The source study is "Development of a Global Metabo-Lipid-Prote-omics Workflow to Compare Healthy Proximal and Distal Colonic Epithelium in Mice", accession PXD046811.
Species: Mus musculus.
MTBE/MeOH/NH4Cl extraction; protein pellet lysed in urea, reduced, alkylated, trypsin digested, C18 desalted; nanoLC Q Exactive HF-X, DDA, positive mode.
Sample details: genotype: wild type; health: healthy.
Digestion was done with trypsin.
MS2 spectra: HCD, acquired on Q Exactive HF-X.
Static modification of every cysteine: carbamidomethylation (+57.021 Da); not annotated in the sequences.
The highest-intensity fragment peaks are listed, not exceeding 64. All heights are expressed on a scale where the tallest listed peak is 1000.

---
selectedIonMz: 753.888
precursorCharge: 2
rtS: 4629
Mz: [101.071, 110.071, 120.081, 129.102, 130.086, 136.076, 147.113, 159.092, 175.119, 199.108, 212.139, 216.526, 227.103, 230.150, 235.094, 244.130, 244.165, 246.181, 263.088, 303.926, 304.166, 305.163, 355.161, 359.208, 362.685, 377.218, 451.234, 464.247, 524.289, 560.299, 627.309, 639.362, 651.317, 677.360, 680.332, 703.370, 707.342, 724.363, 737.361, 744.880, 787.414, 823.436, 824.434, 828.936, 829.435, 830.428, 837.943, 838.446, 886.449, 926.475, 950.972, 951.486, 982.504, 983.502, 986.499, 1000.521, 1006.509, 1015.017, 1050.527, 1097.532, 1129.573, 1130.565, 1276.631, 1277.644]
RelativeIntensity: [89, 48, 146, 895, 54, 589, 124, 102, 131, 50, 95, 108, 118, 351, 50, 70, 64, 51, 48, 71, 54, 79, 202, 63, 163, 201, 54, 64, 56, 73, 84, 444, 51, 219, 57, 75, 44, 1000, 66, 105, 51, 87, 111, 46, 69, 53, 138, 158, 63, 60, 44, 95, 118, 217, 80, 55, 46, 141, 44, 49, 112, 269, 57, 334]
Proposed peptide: TKFFGTFPGNYVK selected as M+1 (confidence 85%); alternatively none of these (confidence 15%)
Matched intensity: 46%; Backbone bonds with an ion: 10 of 12; Protein match: Sorbin and SH3 domain-containing protein 2 (Sorbs2, Q3UTJ2); Neutral mass: 1505.761 Da (M+1 peak)
Ions assigned:
147.113	y1 +K
246.181	y2 +V
677.360	y6
824.434	y7 +F
982.504	y9 +GT
1129.573	y10 +F
1276.631	y11 +F
230.150	b2 +TK
377.218	b3 +F
524.289	b4 +F
829.435	b7 +GTF
926.475	b8 +P
983.502	b9 +G
1097.532	b10 +N
680.332	b12 2+ +YV
129.102	y1-H2O
130.086	y1-NH3
212.139	b2-H2O
359.208	b3-H2O
744.880	parent-NH3 2+
120.081	immonium F
136.076	immonium Y
1277.644	y11 M+1